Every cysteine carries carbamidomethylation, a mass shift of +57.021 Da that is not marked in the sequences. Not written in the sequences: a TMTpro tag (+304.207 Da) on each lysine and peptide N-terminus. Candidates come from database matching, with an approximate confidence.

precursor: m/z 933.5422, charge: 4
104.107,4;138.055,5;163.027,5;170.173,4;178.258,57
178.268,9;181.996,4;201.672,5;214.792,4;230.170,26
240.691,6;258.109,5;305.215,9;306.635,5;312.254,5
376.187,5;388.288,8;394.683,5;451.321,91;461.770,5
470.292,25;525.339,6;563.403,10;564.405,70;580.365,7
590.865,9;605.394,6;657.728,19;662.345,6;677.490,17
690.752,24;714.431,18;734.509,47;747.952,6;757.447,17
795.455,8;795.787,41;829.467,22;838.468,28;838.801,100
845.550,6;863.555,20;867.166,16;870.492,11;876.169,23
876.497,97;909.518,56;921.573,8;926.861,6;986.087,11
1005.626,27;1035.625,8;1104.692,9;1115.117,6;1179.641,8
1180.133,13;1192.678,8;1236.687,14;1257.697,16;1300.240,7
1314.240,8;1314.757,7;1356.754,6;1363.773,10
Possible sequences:
1) SKDLQTQKEVAEDELVAAEGLLK | 90%
Cleavages seen: 16 of 22
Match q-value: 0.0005
From protein: Laminin subunit alpha-2 (Lama2, Q60675)
Location: 1726-1748
Precursor neutral mass: 3730.140 Da
Matched peaks: 258.109 -> int(AEG), 305.215 -> whole tag, 451.321 -> y1+, 470.292 -> b3++, 564.405 -> y2+, 590.865 -> b5++, 657.728 -> b9+++, 677.490 -> y3+, 690.752 -> b10+++, 714.431 -> b11+++, 734.509 -> y4+, 757.447 -> b12+++, 795.787 -> b13+++, 838.801 -> b14+++, 845.550 -> y5-H2O+, 863.555 -> y5+, 876.497 -> b15+++, 909.518 -> b16+++, 921.573 -> b8++, 986.087 -> b9++, 1005.626 -> y7+, 1035.625 -> b10++, 1104.692 -> y8+, 1257.697 -> b14++, 1314.240 -> b15++, 1363.773 -> b16++

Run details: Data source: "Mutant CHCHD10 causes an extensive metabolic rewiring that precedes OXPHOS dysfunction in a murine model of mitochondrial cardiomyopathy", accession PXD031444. The material is from Mus musculus. Conditions of this sample: material: heart. The protease here was trypsin. The instrument in this experiment was Orbitrap Fusion Lumos; ions were fragmented by HCD.